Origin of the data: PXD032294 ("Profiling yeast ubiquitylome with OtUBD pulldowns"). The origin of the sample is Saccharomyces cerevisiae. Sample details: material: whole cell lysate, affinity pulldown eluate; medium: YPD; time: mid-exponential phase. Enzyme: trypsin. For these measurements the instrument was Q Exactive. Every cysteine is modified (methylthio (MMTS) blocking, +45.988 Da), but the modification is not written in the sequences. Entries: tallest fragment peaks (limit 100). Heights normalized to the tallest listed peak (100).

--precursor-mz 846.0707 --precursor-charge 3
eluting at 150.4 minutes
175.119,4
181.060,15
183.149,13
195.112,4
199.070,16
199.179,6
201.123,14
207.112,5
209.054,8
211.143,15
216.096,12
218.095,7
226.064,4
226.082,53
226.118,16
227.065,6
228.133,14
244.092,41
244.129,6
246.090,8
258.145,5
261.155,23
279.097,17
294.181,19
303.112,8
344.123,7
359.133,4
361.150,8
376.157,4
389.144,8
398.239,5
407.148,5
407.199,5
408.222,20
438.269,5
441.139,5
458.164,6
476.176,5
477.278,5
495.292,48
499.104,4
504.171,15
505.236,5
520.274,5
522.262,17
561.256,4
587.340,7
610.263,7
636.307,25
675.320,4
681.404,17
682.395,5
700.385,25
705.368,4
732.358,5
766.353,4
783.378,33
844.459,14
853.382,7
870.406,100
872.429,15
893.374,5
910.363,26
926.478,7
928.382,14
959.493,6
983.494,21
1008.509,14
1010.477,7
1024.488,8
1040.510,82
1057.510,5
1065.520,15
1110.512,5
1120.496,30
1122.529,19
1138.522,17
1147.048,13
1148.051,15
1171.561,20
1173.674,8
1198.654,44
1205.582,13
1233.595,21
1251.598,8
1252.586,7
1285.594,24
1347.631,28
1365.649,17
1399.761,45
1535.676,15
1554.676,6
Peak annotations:
y2 +NK: 261.16
y3 +F: 408.22
y4 +N: 522.26
y5 +N: 636.31
y6 +F: 783.38
y7 +S: 870.41
y8 +L: 983.49
y9 +G: 1040.51
y10 +M: 1171.56
y11 +N: 1285.59
y16^2: 926.48
y18^2 +DY: 1065.52
y19^2 +Y: 1147.05
b2 +EN: 244.09
b3 +Y: 407.15
b7: 928.38
b9 +PL: 1138.52
b10 +I: 1251.60
b11 +N: 1365.65
y2-17: 244.13
y4-17: 505.24
y6-17: 766.35
y7-17: 853.38
b2-18: 226.08
b2-17: 227.07
b3-18: 389.14
b4-18: 504.17
b7-18: 910.36
b9-18: 1120.50
b9-17^2: 561.26
b10-18: 1233.60
b11-18: 1347.63
b13-18: 1535.68
a2: 216.10
a9: 1110.51
int(PL-28): 183.15
int(LS): 201.12
int(PL): 211.14
int(NM-28): 218.10
int(IN): 228.13
int(NM): 246.09
int(GLS): 258.15
int(YD): 279.10
int(NMG): 303.11
int(FNN): 376.16
int(YSR): 407.20
int(PLIN): 438.27
Top candidate: ENYDYSRPLINMGLSFNNFNK
Probability correct: 0.99
Elemental formula: C113H166N30O35S; Monoisotopic mass: 2535.1853 Da; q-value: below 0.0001; Observed mass: 2535.190 Da